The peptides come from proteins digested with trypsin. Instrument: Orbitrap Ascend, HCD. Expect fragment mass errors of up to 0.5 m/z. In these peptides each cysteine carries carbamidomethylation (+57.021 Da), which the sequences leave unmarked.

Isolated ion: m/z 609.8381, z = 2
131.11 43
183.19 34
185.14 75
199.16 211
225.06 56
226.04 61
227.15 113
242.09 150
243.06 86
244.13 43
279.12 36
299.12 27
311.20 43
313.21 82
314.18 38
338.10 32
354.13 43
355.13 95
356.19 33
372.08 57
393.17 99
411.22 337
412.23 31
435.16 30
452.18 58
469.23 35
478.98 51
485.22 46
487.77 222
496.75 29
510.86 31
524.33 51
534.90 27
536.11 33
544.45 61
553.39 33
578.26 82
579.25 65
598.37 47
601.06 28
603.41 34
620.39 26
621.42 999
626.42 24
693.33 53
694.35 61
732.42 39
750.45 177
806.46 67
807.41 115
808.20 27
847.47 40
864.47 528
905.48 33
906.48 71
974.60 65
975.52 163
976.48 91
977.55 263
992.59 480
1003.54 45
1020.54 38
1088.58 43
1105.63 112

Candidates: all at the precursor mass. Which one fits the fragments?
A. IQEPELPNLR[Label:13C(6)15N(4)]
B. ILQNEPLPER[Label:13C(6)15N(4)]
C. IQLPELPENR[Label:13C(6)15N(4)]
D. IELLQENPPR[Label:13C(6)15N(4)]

(B)
b and y ions matched to peaks: 7 for A, 18 for B, 10 for C and 9 for D.

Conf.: confident, 99%
Ion assignments:
y5	621.42
y7	864.47
y8	992.59
y3	411.22
y8-H2O²⁺	487.77
a2	199.16
y6	750.45
y8-NH3	975.52
b2	227.15
y9	1105.63
y3-H2O	393.17
b3	355.13
y8-NH3+i	976.48
y1	185.14
y8-H2O	974.60
b4-NH3	452.18
y4	524.33
b5	598.37
y5²⁺	311.20
y9-NH3	1088.58
y7-NH3	847.47
y6-H2O	732.42
y2	314.18
b4	469.23
y5-H2O	603.41
b8	905.48
b3+i	356.19
y9²⁺	553.39
y3+i	412.23
y8²⁺	496.75